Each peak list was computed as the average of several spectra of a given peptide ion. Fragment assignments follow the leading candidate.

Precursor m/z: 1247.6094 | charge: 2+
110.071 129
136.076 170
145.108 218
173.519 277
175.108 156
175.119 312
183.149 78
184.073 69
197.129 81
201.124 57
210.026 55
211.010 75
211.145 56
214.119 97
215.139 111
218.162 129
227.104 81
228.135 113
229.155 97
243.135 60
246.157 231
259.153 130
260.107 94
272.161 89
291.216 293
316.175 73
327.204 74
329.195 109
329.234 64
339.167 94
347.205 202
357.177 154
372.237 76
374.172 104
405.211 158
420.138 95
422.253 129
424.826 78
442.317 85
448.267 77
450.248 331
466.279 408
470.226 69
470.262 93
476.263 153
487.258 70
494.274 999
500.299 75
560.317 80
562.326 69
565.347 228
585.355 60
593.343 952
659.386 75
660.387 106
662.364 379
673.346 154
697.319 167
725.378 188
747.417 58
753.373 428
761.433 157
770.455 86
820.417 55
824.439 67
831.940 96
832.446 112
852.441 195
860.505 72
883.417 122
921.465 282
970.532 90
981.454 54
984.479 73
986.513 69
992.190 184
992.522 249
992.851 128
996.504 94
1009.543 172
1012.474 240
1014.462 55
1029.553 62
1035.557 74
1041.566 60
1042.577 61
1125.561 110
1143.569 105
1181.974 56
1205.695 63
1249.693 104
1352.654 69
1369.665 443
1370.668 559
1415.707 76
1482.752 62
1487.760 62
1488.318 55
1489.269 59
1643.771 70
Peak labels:
* 175.119 = y1+
* 405.211 = y3+
* 697.319 = y5+
* 883.417 = y7+
* 996.504 = y8+
* 1143.569 = y9+
* 1369.665 = y11+
* 1482.752 = y12+
* 246.157 = b1+
* 347.205 = b2+
* 494.274 = b3+
* 593.343 = b4+
* 753.373 = b5+
* 852.441 = b6+
* 1012.474 = b7+
* 1125.561 = b8+
* 329.195 = b2-H2O+
* 476.263 = b3-H2O+
* 218.162 = a1+
* 466.279 = a3+
* 565.347 = a4+
* 725.378 = a5+
* 824.439 = a6+
* 984.479 = a7+
* 374.172 = PEF internal
* 420.138 = C[+57.0215]VC[+57.0215] internal
* 487.258 = IPEF internal
* 136.076 = imm(Y)
* 145.108 = intact tag
* 1370.668 = y11+ iso1
Candidate: [+144.1021]-TTFVC[+57.0215]VC[+57.0215]IPEFLSVYETER (confidence 99%)
Chemical formula: C109[13C]3H172N25[15N]O34S2; Theoretical neutral mass: 2493.2042 Da; Intensity explained: 50%; Cleavages seen: 14 of 18; From protein: ATPase ASNA1 homolog (PFD0725c, Q8I1T8); Position in protein: 237-255; Organism: Plasmodium falciparum; Order not shown by the fragments: P9-E10, S13-V14, Y15-E16, T17-E18

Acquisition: The origin of the sample is Plasmodium falciparum. Spectra were acquired by HCD fragmentation.